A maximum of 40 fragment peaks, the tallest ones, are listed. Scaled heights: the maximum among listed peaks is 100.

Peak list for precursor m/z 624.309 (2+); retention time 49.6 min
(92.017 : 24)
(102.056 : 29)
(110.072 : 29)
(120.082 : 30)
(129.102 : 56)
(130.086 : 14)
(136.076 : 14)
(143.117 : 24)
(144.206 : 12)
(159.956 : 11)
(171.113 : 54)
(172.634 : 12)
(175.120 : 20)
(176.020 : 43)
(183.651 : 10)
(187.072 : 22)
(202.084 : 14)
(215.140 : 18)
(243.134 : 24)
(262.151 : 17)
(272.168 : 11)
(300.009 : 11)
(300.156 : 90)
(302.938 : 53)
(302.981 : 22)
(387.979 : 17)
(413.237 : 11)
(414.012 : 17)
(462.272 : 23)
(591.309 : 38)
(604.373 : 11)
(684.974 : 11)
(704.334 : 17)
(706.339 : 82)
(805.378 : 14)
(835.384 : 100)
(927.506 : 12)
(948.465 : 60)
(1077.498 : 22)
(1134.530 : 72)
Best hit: IGELEDESLSR
Conf.: 99%
Calculated monoisotopic mass: 1246.6041 Da
Bond coverage: 9 of 10
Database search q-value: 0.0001
Precursor neutral mass: 1246.603 Da
Peak labels: imm E at 102.056 | a2 at 143.117 | b2 at 171.113 | y1 at 175.120 | int(GE) at 187.072 | int(EL-28) at 215.140 | int(EL) at 243.134 | y2 at 262.151 | b3 at 300.156 | b4 at 413.237 | y4 at 462.272 | y5 at 591.309 | y6 at 706.339 | y7 at 835.384 | y8 at 948.465 | y9 at 1077.498 | y10 at 1134.530

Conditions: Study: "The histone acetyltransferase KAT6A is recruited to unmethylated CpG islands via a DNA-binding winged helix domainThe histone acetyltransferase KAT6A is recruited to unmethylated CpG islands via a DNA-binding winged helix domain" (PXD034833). In terms of species, the sample is from Homo sapiens. The sample: strain: HEK293; material: cells; extract: FLAG immunoprecipitation. The digest was prepared with trypsin. Mass spectrometer Q Exactive HF, fragmentation HCD.